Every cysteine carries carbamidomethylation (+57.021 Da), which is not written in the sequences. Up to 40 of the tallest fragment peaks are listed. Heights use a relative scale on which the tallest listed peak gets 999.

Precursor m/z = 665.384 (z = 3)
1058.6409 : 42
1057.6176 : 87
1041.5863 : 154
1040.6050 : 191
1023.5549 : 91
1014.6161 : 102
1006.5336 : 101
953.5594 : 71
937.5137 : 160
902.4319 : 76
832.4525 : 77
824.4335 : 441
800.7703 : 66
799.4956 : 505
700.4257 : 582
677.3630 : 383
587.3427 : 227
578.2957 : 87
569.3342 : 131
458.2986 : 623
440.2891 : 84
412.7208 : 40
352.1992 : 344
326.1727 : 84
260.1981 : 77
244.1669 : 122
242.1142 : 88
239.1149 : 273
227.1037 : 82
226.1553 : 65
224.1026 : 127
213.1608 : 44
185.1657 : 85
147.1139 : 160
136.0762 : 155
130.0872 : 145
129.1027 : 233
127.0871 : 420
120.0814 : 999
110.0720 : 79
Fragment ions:
  120.0814 immonium F
  458.2986 y4+
  700.4257 y6+
  799.4956 y7+
  824.4335 b7+
  677.3630 b6+
  352.1992 b3+
  239.1149 b2+
  129.1027 y1-H2O+
  587.3427 y5+
  1040.6050 y9-NH3+
  937.5137 b8+
  147.1139 y1+
  130.0872 y1-NH3+
  569.3342 y5-H2O+
  1006.5336 b9-H2O+
  578.2957 b5+
  185.1657 int(VL-CO)
  326.1727 int(PEV)
  440.2891 y4-H2O+
  227.1037 int(PE)
  110.0720 immonium H
  260.1981 y2+
  213.1608 int(VL)
  412.7208 b7++
Interpretation: THLPEVFLSK(+43.01)VLEPTLK
Confidence: near certain
PTMs: carbamylation on K10; Formula: C93H152N22O26; Calculated mass: 1993.1248 Da; Bonds covered: 12 of 16; From protein: Vitamin D-binding protein (GC, P02774); Measured neutral mass: 1993.130 Da

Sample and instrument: The sample originates from Homo sapiens. Proteolysis: trypsin. Fragmentation = HCD.